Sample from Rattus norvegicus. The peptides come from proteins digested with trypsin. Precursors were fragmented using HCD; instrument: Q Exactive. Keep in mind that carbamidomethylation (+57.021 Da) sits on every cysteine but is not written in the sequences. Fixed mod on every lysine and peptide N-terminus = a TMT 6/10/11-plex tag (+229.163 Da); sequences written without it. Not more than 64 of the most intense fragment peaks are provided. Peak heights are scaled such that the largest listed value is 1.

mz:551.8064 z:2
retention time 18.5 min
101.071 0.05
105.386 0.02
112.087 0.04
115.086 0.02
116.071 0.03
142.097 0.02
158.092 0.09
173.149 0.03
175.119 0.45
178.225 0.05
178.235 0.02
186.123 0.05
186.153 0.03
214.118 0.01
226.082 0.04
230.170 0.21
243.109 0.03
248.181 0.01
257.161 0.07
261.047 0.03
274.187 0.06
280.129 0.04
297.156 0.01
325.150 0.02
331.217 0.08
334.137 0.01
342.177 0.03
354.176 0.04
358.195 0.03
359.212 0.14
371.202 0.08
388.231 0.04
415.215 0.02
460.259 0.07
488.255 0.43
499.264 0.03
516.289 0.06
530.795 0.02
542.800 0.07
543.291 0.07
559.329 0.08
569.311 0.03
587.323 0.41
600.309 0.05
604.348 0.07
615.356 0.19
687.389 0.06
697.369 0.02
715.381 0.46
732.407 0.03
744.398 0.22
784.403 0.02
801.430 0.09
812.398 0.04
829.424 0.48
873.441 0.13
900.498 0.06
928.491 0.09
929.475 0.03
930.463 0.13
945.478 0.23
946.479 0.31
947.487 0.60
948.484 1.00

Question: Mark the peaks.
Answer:
101.071 → imm. Q
112.087 → imm. R-NH3
158.092 → y(1)-NH3
175.119 → y(1)
186.123 → internal NV-CO
214.118 → internal NV
230.170 → whole tag
243.109 → internal QN
257.161 → y(2)-NH3
274.187 → y(2)
331.217 → a(1)
342.177 → internal VQN
359.212 → b(1)
371.202 → y(3)-NH3
388.231 → y(3)
460.259 → a(2)
488.255 → b(2)
499.264 → y(4)-NH3
516.289 → y(4)
542.800 → precursor-H2O++
543.291 → precursor-NH3++
559.329 → a(3)
569.311 → b(3)-H2O
587.323 → b(3)
615.356 → y(5)
687.389 → a(4)
697.369 → b(4)-H2O
715.381 → b(4)
744.398 → y(6)
801.430 → a(5)
812.398 → b(5)-NH3
829.424 → b(5)
900.498 → a(6)
928.491 → b(6)

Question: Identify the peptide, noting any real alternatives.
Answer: {"EEVQNVR": "99%"}

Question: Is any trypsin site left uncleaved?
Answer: The peptide contains none.